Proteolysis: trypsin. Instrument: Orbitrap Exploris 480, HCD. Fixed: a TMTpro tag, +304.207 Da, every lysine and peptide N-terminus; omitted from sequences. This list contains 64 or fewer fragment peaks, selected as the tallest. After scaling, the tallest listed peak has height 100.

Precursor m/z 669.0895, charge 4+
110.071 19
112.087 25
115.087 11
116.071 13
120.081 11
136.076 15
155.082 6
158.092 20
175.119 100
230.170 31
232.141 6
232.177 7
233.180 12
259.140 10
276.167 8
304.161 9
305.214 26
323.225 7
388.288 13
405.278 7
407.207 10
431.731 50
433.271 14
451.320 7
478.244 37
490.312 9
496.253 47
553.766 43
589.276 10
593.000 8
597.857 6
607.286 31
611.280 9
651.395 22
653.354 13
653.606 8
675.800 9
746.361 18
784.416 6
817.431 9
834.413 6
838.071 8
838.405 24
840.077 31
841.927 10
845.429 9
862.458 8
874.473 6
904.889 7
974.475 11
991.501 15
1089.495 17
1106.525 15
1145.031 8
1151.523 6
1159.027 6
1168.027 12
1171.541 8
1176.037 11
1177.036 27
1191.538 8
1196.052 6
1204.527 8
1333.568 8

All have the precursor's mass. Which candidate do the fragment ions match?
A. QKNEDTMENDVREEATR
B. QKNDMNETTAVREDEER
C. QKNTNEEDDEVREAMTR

The peptide is QKNTNEEDDEVREAMTR (C). Matching b and y ions: 5 for A, 5 for B and 19 for C.

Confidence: 0.99
Peak assignments: 112.087: R-NH3 immonium, 158.092: y1-NH3, 175.119: y1, 259.140: y2-NH3, 276.167: y2, 305.214: intact tag, 405.278: a1, 407.207: y3, 431.731: y7^2+, 433.271: b1, 478.244: y4, 490.312: b3^2+, 496.253: y8^2+, 553.766: y9^2+, 589.276: y5-H2O, 597.857: b5^2+, 607.286: y5, 611.280: y10^2+, 675.800: y11^2+, 746.361: y6-NH3, 784.416: b8^2+, 841.927: b9^2+, 845.429: y7-NH3, 862.458: y7, 904.889: y15^2+, 974.475: y8-NH3, 991.501: y8, 1089.495: y9-NH3, 1106.525: y9, 1204.527: y10-NH3, 1333.568: y11-NH3